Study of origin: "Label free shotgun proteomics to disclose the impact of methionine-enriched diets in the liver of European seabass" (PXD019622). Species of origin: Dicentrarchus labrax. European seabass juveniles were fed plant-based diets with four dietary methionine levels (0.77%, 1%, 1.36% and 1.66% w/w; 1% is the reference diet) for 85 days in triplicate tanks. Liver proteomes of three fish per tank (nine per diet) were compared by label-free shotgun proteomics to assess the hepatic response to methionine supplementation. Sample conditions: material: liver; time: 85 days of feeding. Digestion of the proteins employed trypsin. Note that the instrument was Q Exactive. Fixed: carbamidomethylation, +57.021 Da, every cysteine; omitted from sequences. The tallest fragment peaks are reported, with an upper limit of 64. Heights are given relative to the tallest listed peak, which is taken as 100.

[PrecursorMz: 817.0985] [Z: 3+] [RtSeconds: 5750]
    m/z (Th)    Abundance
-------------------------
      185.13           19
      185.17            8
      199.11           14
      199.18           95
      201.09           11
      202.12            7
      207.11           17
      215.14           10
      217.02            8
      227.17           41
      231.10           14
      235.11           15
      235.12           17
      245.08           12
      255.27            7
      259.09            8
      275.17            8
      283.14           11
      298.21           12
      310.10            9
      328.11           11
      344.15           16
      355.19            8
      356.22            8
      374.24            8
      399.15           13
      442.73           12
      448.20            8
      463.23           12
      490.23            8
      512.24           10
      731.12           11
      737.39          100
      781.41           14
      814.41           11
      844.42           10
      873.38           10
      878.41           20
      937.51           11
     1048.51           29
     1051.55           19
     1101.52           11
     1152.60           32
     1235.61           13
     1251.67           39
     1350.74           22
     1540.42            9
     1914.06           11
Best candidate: LIEESAIDEVVVTNTVPHEVQK (highly likely, 90%)
PTMs: none
Matched intensity: 61%
Bonds covered: 10 of 21
Precursor neutral mass: 2448.274 Da
Order not fixed by the main ion series: E4-V10, T15-V16, P17-E19, Q21-K22
Matched peaks:
185.13	internal-AI
199.18	a2
227.17	b2
231.10	internal-EE-CO
235.12	internal-PH
245.08	internal-DE
259.09	internal-EE
275.17	y2
298.21	internal-VVV
344.15	internal-DEV
356.22	b3
374.24	y3
463.23	internal-VPHE
737.39	y6
781.41	y14-NH3^2
937.51	y8
1051.55	y9
1152.60	y10
1251.67	y11
1350.74	y12